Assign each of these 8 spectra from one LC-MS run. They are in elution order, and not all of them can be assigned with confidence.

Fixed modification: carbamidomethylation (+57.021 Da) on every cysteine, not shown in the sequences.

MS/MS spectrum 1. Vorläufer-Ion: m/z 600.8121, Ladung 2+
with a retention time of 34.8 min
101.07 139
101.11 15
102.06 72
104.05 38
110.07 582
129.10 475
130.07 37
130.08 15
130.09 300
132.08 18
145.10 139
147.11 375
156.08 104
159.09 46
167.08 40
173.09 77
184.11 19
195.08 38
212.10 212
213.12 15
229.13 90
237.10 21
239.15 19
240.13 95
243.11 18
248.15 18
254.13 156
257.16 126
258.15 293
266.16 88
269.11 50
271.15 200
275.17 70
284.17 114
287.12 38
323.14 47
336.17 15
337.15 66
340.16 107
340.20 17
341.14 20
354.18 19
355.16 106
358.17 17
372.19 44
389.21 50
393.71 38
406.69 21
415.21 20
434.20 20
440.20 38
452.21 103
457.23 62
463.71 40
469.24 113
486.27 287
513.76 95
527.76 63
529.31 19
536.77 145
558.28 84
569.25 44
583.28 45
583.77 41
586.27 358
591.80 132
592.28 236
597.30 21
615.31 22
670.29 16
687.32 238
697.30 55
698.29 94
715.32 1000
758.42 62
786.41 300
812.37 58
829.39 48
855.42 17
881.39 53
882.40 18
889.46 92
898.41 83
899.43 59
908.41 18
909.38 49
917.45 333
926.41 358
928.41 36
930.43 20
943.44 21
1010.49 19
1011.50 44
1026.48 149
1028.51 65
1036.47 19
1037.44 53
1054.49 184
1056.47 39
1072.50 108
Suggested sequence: TASLRQEMHK
Confidence in the match: 95%
Ion assignments:
imm. H 110.07
y(1)-H2O 129.10
y(1) 147.11
b(8) 917.45
b(7) 786.41
y(1)-NH3 130.09
a(2) 145.10
imm. Q 101.07
precursor-H2O++ 591.80
y(2) 284.17
a(8) 889.46
y(2)-H2O 266.16
b(2) 173.09
imm. E 102.06
b(9)++ 527.76
a(7) 758.42
b(8)-H2O 899.43
y(8)-NH3 1011.50
imm. M 104.05
b(7)++ 393.71
y(3) 415.21
b(5) 529.31
imm. K 101.11

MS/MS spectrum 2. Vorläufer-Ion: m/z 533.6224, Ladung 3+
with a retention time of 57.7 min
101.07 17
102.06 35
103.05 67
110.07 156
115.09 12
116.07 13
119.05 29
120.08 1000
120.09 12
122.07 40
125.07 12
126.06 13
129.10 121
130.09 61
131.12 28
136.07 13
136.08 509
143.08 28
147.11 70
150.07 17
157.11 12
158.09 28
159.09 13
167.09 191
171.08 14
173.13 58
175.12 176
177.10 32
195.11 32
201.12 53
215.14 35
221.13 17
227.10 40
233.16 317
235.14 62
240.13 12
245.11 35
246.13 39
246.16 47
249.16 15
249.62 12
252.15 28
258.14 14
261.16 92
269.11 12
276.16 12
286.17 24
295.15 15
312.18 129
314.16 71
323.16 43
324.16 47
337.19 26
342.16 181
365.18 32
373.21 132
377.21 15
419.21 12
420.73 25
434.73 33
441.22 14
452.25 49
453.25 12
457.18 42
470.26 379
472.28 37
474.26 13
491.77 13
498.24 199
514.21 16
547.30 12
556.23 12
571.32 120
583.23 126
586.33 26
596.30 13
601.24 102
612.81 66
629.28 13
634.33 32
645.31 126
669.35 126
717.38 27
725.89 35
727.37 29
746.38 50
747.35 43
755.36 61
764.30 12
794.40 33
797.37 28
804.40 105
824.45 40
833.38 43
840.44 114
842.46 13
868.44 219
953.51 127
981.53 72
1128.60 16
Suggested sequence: FLLYNRSPHPPEK isolated at M+1
Confidence in the match: 99%
Ion assignments:
imm. F 120.08
imm. Y 136.08
y(4) 470.26
a(2) 233.16
imm. H 110.07
y(3) 373.21
y(11)++ 669.35
y(1)-H2O 129.10
b(2) 261.16
y(1) 147.11
y(10)++ 612.81
y(1)-NH3 130.09
y(4)-H2O 452.25
int. PPE 324.16
int. PE 227.10
y(12)++ 725.89
imm. E 102.06
b(5)-NH3 634.33
int. PP 195.11
b(12)-H2O++ 717.38
b(9) 1128.60
y(2)-H2O 258.14
y(8)++ 474.26
int. LYNR 547.30
int. SPHP 419.21
y(2) 276.16

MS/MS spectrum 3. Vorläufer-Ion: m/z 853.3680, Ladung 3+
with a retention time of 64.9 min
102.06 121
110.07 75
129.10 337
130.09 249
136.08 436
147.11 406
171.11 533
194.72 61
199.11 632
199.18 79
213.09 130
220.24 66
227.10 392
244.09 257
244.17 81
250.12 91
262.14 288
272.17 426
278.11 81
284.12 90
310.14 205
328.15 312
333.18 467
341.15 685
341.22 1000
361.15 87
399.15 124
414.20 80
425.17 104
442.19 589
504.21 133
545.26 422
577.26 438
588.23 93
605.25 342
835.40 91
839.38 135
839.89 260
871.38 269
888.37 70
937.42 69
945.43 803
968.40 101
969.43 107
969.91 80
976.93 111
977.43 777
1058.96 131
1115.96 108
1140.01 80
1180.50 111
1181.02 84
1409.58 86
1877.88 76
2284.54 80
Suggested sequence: TPENYPN[+0.9840]AGLTM[+15.9949]NYCRNPDADK
Confidence in the match: 80%
Competing matches: something else (20%)
Ion assignments:
y(17)-CH4SO++ 945.43
y(17)++ 977.43
int. PEN 341.15
b(2) 199.11
b(4) 442.19
a(2) 171.11
y(3) 333.18
a(5) 577.26
imm. Y 136.08
y(5) 545.26
y(1) 147.11
int. PE 227.10
b(5) 605.25
y(1)-H2O 129.10
b(3) 328.15
y(2) 262.14
y(15)++ 871.38
y(15)-CH4SO++ iso1 839.89
int. EN 244.09
y(1)-NH3 130.09
b(3)-H2O 310.14
y(15)-CH4SO++ 839.38
int. PENY 504.21
y(18)++ 1058.96
int. PN[+0.9840] 213.09
int. PDAD 399.15
imm. E 102.06
y(20)++ 1180.50
y(19)++ 1115.96
b(4)-NH3 425.17
b(5)-NH3 588.23
int. NY-CO 250.12
int. PN[+0.9840]A 284.12
int. NY 278.11
a(4) 414.20
b(8) 888.37

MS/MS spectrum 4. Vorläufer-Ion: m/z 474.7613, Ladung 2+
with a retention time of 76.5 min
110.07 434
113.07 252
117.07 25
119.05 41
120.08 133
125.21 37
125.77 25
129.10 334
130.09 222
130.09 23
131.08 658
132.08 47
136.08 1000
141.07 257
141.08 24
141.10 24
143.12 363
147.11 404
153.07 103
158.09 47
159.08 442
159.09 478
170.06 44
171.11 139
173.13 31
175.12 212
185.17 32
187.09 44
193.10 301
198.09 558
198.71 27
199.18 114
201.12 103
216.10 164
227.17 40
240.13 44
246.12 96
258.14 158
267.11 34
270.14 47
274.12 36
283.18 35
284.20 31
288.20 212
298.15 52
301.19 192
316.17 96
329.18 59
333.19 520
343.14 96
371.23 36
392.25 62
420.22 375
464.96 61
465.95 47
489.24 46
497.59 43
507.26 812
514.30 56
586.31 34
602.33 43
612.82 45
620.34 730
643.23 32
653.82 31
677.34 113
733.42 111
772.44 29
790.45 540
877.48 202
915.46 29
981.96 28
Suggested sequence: no peptide assigned

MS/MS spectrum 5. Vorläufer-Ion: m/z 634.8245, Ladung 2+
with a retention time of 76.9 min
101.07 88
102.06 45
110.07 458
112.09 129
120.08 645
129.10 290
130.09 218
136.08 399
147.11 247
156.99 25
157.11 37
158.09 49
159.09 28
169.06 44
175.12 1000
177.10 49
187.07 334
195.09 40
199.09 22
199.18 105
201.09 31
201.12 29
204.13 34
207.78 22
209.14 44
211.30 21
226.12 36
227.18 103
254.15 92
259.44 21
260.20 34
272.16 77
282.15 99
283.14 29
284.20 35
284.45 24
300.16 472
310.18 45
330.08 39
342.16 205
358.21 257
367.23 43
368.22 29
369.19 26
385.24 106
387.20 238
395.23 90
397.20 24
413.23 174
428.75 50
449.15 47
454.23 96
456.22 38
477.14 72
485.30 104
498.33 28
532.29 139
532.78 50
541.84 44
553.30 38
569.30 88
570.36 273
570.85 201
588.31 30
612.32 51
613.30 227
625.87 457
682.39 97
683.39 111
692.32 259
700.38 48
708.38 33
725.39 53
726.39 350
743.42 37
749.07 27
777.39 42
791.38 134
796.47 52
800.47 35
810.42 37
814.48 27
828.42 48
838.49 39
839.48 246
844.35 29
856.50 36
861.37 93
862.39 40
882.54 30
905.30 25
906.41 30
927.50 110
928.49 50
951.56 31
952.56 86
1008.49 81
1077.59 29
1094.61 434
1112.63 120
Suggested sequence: FGHVQFVGSYK
Confidence in the match: 98%
Ion assignments:
imm. F 120.08
imm. H 110.07
imm. Y 136.08
y(1)-H2O 129.10
y(1) 147.11
y(1)-NH3 130.09
b(3) 342.16
y(8) 927.50
y(4) 454.23
imm. Q 101.07
y(9)++ 532.78
a(2) 177.10
y(6) 700.38
y(7) 828.42
y(2) 310.18
y(5) 553.30
y(7)-H2O 810.42
y(3) 397.20

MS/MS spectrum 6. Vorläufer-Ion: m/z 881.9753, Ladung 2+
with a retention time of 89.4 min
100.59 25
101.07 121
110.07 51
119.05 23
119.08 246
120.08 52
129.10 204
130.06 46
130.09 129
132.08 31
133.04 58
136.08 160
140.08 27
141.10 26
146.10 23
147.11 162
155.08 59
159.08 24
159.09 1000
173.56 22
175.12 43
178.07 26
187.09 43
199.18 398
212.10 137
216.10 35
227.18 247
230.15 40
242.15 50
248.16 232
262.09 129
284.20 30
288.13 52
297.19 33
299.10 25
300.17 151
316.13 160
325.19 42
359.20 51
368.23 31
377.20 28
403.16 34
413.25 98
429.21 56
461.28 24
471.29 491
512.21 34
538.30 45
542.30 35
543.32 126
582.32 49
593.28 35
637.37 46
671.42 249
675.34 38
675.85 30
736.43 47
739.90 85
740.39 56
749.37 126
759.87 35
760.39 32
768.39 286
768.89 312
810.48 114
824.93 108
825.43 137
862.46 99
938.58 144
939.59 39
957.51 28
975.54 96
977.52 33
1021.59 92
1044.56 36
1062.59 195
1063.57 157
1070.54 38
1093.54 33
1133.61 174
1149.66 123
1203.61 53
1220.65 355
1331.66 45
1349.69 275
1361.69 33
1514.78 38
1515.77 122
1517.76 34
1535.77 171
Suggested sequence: ILWESASLLRSEETK isolated at M+1
Confidence in the match: 99%
Ion assignments:
imm. W 159.09
a(2) 199.18
y(11) 1220.65
y(13)++ iso1 768.89
y(13)++ 768.39
y(12) 1349.69
b(2) 227.18
y(2) 248.16
y(1)-H2O 129.10
y(9) 1062.59
y(10) 1133.61
y(13) 1535.77
y(1) 147.11
int. WE 316.13
int. LW 300.17
y(14)++ iso1 825.43
y(1)-NH3 130.09
y(6) 749.37
y(14)++ 824.93
y(7) 862.46
b(3) 413.25
y(8) 975.54
int. LWE 429.21
y(11)-NH3 1203.61
int. WE-CO 288.13
y(3)-H2O 359.20
y(12)-H2O 1331.66
y(2)-H2O 230.15
b(13) 1514.78
y(12)++ 675.34
y(9)-H2O 1044.56
b(4) 542.30
y(5) 593.28
y(13)-NH3++ 759.87
int. WES 403.16
y(13)-H2O 1517.76
y(3) 377.20

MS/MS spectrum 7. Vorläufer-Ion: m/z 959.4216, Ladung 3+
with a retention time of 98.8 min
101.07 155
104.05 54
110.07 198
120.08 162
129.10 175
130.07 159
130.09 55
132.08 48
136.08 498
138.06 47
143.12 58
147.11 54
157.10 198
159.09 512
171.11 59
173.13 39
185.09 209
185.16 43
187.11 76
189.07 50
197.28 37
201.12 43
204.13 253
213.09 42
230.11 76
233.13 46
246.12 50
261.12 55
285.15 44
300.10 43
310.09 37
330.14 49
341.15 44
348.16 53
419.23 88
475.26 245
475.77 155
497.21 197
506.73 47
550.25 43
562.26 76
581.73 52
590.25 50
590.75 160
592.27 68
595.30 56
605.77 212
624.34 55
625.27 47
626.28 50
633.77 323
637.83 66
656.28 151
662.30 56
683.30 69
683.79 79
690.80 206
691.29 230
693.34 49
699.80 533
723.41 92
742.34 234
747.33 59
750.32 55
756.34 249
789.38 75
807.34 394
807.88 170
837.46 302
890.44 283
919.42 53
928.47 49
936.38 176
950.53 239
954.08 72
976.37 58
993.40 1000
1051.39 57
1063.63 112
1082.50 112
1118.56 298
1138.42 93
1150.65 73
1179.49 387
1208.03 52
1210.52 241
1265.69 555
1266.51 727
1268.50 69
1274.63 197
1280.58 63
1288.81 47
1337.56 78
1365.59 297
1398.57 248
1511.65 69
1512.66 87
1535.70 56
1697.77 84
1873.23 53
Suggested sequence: SPYNN[+0.9840]RWYQMGIVSWGEGCDRDGK
Confidence in the match: 75%
Competing matches: SPYN[+0.9840]NRWYQMGIVSWGEGCDRDGK (10%); SPYNNRWYQ[+0.9840]MGIVSWGEGCDRDGK (5%)
Too few site-determining ions to place the modification firmly.
Ion assignments under the best match:
y(9) 993.40
y(11) 1266.51
b(11)++ 699.80
imm. W 159.09
imm. Y 136.08
y(7) 807.34
y(10) 1179.49
y(11)++ 633.77
y(12) 1365.59
y(2) 204.13
b(12)++ 756.34
b(11) 1398.57
y(4) 475.26
b(9) 1210.52
b(11)-NH3++ 691.29
b(9)++ 605.77
b(2) 185.09
b(11)-H2O++ 690.80
a(2) 157.10
y(9)++ 497.21
y(8) 936.38
y(1)-H2O 129.10
imm. Q 101.07
b(12) iso1 1512.66
b(14) 1697.77
y(2)-NH3 187.11
y(12)++ 683.30
b(12) 1511.65
int. GI 171.11
b(12)-H2O++ 747.33
y(9)-NH3 976.37
int. GI-CO 143.12
y(14) 1535.70
y(6) 750.32
y(1)-NH3 130.09
int. PY 261.12
imm. M 104.05
y(1) 147.11
b(3) 348.16
b(7) 919.42
y(10)-NH3++ 581.73
y(20)++ 1208.03
y(10)++ 590.25
int. MG 189.07
b(3)-H2O 330.14
int. PY-CO 233.13

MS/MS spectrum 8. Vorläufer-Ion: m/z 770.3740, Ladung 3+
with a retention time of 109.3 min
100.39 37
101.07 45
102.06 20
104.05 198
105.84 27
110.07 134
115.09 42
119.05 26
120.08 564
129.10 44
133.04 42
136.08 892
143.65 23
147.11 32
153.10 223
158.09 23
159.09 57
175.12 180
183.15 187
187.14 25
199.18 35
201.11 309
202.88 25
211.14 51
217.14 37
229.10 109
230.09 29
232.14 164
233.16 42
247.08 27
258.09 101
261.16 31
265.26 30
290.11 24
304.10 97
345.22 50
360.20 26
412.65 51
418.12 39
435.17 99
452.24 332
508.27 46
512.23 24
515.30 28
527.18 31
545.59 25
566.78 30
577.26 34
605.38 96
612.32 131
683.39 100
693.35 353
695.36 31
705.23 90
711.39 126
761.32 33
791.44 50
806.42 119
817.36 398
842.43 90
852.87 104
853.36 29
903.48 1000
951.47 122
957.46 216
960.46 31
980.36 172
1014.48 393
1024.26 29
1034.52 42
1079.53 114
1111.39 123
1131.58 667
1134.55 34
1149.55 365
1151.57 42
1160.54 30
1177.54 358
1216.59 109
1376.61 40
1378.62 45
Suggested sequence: VRNNQVMDGYPMPIGQFWR isolated at M+1
Confidence in the match: 99%
Ion assignments:
y(7) 903.48
imm. Y 136.08
y(9) 1131.58
b(2)-NH3++ 120.08
b(9) 1014.48
a(10) 1149.55
b(10) 1177.54
y(5) 693.35
y(7)++ 452.24
int. PM-CO 201.11
b(8) 957.46
imm. M 104.05
int. PI-CO 183.15
y(1) 175.12
b(5) 612.32
b(6) 711.39
y(6) 806.42
int. PM 229.10
int. MDG 304.10
b(7) 842.43
imm. W 159.09
int. PI 211.14
y(3) 508.27
imm. Q 101.07
y(8) 1034.52
int. MD 247.08
y(1)-NH3 158.09

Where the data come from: Species listed for the study: Homo sapiens and Mus musculus. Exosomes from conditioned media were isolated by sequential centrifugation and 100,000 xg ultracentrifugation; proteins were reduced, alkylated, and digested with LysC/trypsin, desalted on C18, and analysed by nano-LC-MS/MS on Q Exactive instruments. The sample: material: exosomes from cell culture supernatant; extract: sequential ultracentrifugation, tryptic digest. The peptides come from proteins digested with trypsin. Fragmentation was done with HCD.